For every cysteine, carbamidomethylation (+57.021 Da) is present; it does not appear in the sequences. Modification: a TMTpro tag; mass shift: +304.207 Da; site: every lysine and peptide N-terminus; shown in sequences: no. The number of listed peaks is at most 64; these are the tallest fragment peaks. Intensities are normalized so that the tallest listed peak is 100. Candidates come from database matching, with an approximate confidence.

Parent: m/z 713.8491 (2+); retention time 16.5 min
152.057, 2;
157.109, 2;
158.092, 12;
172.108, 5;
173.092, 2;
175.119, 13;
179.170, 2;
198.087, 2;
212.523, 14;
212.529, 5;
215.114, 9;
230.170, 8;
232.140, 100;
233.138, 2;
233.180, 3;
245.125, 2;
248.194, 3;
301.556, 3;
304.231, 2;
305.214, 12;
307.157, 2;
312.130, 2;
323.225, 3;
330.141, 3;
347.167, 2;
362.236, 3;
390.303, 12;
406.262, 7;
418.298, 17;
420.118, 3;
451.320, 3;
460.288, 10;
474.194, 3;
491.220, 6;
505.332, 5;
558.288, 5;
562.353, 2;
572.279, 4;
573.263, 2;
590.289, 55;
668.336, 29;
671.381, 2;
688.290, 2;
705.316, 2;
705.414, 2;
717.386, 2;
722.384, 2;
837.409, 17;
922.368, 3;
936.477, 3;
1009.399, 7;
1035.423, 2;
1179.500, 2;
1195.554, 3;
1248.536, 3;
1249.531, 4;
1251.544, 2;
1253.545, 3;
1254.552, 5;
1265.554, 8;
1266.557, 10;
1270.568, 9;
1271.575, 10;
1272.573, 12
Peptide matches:
* LSGCDVGSDGR, 99%
Modified residues: only the fixed ones
Formula: C50[13C]7H96N16[15N]2O22S
Share of listed intensity explained: 61%
Bonds covered: 9 of 10
Measured neutral mass: 1425.684 Da
Peak identities: 232.14 -> y2; 590.29 -> y6; 418.30 -> b1; 837.41 -> b5; 175.12 -> y1; 158.09 -> y1-NH3; 390.30 -> a1; 305.21 -> cleaved tag; 215.11 -> y2-NH3; 1009.40 -> y10; 491.22 -> y5; 505.33 -> b2; 572.28 -> y6-H2O; 474.19 -> y5-NH3; 936.48 -> b6; 420.12 -> int SGCD; 1195.55 -> b9; 922.37 -> y9; 330.14 -> y3-NH3; 347.17 -> y3; 722.38 -> b4; 573.26 -> y6-NH3; 705.32 -> y7; 157.11 -> y1-H2O; 562.35 -> b3; 688.29 -> y7-NH3

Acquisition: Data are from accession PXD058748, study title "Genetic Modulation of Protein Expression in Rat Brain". The specimen is from Rattus norvegicus. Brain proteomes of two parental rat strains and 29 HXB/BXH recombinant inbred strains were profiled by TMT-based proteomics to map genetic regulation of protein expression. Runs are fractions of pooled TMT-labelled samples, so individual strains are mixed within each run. Sample conditions: material: whole brain. Digestion: trypsin. Spectra were acquired by HCD fragmentation; the instrument was Orbitrap Fusion.